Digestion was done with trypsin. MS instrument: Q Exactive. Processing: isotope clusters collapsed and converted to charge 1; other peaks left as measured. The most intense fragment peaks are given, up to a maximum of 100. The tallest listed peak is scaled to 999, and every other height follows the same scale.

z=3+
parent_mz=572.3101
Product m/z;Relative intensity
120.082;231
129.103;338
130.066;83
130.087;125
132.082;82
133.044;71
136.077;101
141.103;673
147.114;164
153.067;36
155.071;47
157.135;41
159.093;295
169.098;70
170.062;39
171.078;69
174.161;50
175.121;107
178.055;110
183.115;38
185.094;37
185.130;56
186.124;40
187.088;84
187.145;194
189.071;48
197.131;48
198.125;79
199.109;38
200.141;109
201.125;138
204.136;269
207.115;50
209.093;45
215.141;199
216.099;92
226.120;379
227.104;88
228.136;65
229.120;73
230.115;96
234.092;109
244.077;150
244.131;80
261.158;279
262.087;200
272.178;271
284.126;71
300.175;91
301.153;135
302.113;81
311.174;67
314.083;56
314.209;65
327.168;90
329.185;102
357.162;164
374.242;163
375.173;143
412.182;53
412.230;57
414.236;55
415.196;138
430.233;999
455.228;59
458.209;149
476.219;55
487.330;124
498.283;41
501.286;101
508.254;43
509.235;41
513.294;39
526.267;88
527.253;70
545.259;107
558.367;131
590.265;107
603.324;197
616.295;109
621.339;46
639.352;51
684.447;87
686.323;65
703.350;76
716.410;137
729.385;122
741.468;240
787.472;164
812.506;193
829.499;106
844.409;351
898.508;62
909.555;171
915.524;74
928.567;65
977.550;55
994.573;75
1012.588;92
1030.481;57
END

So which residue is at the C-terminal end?
Lysine, K.

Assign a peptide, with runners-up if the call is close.
C(cam)TLTNIPQTQALLNK
Probability: 99%
Close rivals: none

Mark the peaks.
129.10 y1-H2O, 130.09 y1-NH3, 133.04 a1, 147.11 y1, 234.09 a2, 244.08 b2-H2O, 244.13 y2-NH3, 261.16 y2, 262.09 b2, 301.15 int(TQA), 311.17 int(LTN-H2O), 327.17 int(PQT), 329.19 int(LTN), 357.16 b3-H2O, 374.24 y3, 375.17 b3, 414.24 int(TQAL), 430.23 int(TLTN), 455.23 int(PQTQ), 458.21 b4-H2O, 476.22 b4, 487.33 y4, 498.28 y9-NH3^2+, 526.27 int(PQTQA), 558.37 y5, 590.27 b5, 639.35 int(PQTQAL), 686.32 b6-NH3, 703.35 b6, 787.47 y7, 898.51 y8-NH3, 994.57 y9-H2O, 1012.59 y9

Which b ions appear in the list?
b2, b3, b4, b5 and b6.

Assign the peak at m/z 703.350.
m/z 703.350 represents b6, namely the first 6 residues (CTLTNI), charge 1+.